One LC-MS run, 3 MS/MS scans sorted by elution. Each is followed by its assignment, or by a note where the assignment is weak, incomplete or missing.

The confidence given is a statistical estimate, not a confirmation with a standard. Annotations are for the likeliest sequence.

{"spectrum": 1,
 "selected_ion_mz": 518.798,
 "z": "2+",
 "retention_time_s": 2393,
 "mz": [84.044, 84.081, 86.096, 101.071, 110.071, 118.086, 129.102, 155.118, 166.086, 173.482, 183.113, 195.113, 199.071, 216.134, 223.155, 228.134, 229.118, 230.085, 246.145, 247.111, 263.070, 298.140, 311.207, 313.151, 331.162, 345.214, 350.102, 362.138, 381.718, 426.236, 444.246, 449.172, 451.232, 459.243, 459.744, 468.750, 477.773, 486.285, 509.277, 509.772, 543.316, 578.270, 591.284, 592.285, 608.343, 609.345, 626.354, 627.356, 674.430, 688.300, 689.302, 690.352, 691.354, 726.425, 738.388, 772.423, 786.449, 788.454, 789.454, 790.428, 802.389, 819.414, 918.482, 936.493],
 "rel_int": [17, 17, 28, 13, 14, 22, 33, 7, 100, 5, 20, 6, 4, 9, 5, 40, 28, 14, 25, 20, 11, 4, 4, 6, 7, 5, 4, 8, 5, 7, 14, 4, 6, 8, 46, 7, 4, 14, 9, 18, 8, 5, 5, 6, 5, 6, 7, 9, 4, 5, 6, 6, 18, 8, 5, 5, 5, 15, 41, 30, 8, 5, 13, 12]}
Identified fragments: -
Candidate peptides: unidentified
Part of the spectrum fits: VM(+15.99)DSKIVQV/2 at m/z 517.78, with 118.086 y1 | 246.145 y2 | 247.111 b2 | 345.214 y3 | 362.138 b3 | 449.172 b4 | 690.352 b6 | 788.454 y7

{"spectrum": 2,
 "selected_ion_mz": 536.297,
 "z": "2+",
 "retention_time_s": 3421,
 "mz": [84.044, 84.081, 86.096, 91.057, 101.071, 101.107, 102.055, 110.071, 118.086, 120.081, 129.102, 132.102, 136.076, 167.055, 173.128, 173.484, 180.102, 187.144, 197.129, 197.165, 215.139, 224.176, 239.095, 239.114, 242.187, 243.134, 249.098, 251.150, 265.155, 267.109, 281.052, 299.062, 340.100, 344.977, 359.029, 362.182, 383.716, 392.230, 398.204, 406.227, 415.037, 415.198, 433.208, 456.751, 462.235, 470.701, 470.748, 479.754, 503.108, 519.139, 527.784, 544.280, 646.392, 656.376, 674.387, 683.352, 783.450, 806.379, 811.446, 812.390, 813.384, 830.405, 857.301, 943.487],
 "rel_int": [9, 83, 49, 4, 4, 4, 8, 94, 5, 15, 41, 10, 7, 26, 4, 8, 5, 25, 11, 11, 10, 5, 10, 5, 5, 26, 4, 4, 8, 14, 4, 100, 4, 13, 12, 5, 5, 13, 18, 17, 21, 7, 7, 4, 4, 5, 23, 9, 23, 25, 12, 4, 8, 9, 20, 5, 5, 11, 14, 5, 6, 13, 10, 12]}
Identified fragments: 132.102 y1 | 830.405 y6 | 943.487 y7 | 242.187 b2 | 811.446 b6 | 406.227 b6++ | 470.748 b7++ | 243.134 y2-H2O | 812.390 y6-H2O | 813.384 y6-NH3 | 224.176 b2-H2O | 462.235 b7-NH3++ | 101.107 a1 | 783.450 a6 | 527.784 p-NH3++ | 84.044 immonium E-H2O | 84.081 immonium K-NH3 | 86.096 immonium L/I | 102.055 immonium E | 110.071 immonium H | 120.081 immonium F
Candidate peptides:
- KLRHFEEL: outside chance

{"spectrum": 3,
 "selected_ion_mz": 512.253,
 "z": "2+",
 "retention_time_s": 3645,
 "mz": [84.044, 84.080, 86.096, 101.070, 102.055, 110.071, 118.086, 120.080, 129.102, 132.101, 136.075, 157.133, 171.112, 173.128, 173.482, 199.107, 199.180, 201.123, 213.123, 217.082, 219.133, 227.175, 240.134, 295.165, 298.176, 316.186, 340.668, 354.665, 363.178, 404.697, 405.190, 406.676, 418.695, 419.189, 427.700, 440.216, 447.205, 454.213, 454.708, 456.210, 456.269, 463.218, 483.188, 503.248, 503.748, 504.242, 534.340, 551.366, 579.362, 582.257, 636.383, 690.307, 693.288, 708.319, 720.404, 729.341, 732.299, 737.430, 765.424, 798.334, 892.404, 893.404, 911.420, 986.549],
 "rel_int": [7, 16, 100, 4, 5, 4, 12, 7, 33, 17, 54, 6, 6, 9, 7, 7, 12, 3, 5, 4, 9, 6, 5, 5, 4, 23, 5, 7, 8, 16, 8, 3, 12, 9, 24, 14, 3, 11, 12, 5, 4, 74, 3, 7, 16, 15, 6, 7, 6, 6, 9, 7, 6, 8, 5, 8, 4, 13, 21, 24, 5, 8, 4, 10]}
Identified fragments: -
Candidate peptides: none found

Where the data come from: Sample organism: Homo sapiens. HLA-I complexes from SK-N-MC/HLA-A*02:01 cells were immunoprecipitated (bb7.2 then w6/32) and acid-eluted. Peptides were fractionated on monolithic C18 RP-HPLC into pools, then analysed label-free on an Orbitrap Fusion. Recorded for this sample: run type: fraction series; strain: SK-N-MC expressing HLA-A*02:01; material: cells; health: Ewing sarcoma; treatment: interferon gamma; dose: 100 IU/mL; time: 24 h; extract: HLA class I peptides (bb7.2 immunoprecipitation); fraction: 6. Protease treatment was omitted before the peptides were measured. Data were collected with HCD fragmentation on Orbitrap Fusion.